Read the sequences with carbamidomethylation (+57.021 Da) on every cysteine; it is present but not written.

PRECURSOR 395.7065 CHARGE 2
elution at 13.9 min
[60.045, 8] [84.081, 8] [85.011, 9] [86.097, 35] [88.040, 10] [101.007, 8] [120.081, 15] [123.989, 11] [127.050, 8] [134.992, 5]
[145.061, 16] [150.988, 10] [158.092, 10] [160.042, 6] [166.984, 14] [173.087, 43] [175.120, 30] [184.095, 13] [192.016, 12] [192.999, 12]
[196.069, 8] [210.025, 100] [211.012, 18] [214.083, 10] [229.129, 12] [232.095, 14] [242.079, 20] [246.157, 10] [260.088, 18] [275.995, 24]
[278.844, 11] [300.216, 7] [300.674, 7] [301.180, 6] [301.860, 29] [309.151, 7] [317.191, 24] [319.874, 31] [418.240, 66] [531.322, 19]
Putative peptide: DGSLTAAR
How sure: almost certain, 99%
Chemical formula: C31H55N11O13; Theoretical neutral mass: 789.3981 Da; Mass error: +0.5 ppm; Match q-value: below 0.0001; From protein: Oligopeptide-binding protein AliA (aliA, P35592); Position in protein: 268-275; Protein's organism: Streptococcus pneumoniae; Neutral mass: 789.398 Da; Order taken from the database: D1-S3
Fragment assignments: immonium S at 60.045 | immonium L/I at 86.097 | a1 at 88.040 | a2 at 145.061 | y1-NH3 at 158.092 | y1 at 175.120 | y2-NH3 at 229.129 | a3 at 232.095 | b3-H2O at 242.079 | y2 at 246.157 | b3 at 260.088 | y6-H2O²⁺ at 300.674 | y3 at 317.191 | y4 at 418.240 | y5 at 531.322

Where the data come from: Species of origin: Streptococcus pneumoniae TIGR4. Conditions of this sample: strain: TIGR4; material: purified 70S ribosome; genotype: wild type; extract: in-gel trypsin digest, three gel slices. The digest was prepared with trypsin. The instrument in this experiment was Q Exactive HF.